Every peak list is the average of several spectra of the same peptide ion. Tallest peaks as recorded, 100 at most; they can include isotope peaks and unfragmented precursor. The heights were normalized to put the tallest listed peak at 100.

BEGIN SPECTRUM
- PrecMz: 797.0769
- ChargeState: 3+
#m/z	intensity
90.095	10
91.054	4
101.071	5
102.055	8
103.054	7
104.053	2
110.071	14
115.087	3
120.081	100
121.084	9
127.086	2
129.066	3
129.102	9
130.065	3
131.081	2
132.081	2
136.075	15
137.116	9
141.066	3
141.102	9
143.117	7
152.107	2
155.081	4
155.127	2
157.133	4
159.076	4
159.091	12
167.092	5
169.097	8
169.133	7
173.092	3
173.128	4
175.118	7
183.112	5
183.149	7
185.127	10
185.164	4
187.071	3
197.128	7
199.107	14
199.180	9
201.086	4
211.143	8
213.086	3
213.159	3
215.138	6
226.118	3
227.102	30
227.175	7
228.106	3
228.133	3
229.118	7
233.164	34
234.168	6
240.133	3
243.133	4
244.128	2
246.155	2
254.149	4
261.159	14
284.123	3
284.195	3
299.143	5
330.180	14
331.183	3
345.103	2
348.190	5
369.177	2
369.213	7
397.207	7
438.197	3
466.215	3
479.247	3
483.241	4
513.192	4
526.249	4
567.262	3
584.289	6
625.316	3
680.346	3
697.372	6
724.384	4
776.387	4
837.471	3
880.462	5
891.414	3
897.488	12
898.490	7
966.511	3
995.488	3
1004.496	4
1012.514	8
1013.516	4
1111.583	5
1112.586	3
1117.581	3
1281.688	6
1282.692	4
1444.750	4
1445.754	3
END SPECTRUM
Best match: FLSAPEAVEYGLVDSILT[Hex]HR[Label:13C(6)15N(4)], tentative, 60%
Interpreted peaks: 120.081 [immonium F], 233.164 [a2], 136.075 [immonium Y], 110.071 [immonium H], 330.180 [b3-H2O], 261.159 [b2], 185.127 [y1], 121.084 [immonium F isotope], 1012.514 [y17-H2O²⁺], 102.055 [immonium E], 397.207 [int. PEAV], 369.213 [int. LSAP], 234.168 [a2 isotope], 348.190 [b3], 880.462 [y6-H2O], 526.249 [int. PEAVE], 567.262 [y3-H2O], 995.488 [y7-H2O], 331.183 [b3-H2O isotope], 680.346 [y4-H2O], 369.177 [int. APEA]

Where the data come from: Taxon: Escherichia coli. Ion dissociation was performed by HCD.